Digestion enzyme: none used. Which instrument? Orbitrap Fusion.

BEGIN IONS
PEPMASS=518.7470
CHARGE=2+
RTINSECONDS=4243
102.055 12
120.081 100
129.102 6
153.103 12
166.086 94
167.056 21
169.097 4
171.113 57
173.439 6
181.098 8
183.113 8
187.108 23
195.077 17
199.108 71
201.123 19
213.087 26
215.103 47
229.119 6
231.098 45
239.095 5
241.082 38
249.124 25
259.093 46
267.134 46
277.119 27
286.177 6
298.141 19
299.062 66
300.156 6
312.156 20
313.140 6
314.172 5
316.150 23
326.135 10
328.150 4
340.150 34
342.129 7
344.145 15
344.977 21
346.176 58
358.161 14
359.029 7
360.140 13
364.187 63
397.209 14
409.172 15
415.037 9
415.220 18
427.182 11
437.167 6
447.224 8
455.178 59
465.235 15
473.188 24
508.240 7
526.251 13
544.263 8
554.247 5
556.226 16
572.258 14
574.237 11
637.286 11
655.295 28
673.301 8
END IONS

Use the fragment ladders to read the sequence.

Given a precursor m/z of 518.7470 and a charge of 2+, the neutral mass equals 1035.479 Da.

y ions, from the C-terminus, starting at water plus a proton (19.018):
y1 166.086: +147.068 = F
y2 267.134: +101.048 = T
y3 364.187: +97.053 = P
y4 465.235: +101.048 = T
Going from the last y ion to the whole peptide (MH+): 571.25 = unidentified residues

b series from the N-terminal end, starting value H+ (1.007):
b2 259.093: +258.086 = possibly E + E
b3 358.161: +99.068 = V
b4 473.188: +115.027 = D
b5 572.258: +99.070 = V
b6 673.301: +101.043 = T
Remaining mass between the last b ion and MH+ - H2O: 345.18 = unidentified residues

These steps get as far as <258.086>VDVTPTF, leaving the gaps open.

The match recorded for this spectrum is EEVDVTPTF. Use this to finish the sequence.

The gap of 258.086 is EE, calculated 258.085.
Peptide mass: 1035.476 Da (calculated).

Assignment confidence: 99%
Ion assignments: y(1) +F = 166.086 | y(2) +T = 267.134 | y(3) +P = 364.187 | y(4) +T = 465.235 | b(2) +EE = 259.093 | b(3) +V = 358.161 | b(4) +D = 473.188 | b(5) +V = 572.258 | b(6) +T = 673.301 | y(2)-H2O = 249.124 | y(3)-H2O = 346.176 | y(4)-H2O = 447.224 | b(2)-H2O = 241.082 | b(3)-H2O = 340.150 | b(4)-H2O = 455.178 | b(5)-H2O = 554.247 | b(6)-H2O = 655.295 | a(1) = 102.055 | a(2) = 231.098 | a(5) = 544.263 | int TP-CO = 171.113 | int TP-H2O = 181.098 | int VT-H2O = 183.113 | int VD-CO = 187.108 | int TP = 199.108 | int VT = 201.123 | int VD = 215.103 | int EV = 229.119 | int DVT-H2O = 298.141 | int TPT = 300.156 | int VDV = 314.172 | int DVT = 316.150 | int EVD-H2O = 326.135 | int EVD = 344.145 | int VDVT = 415.220 | Imm-F = 120.081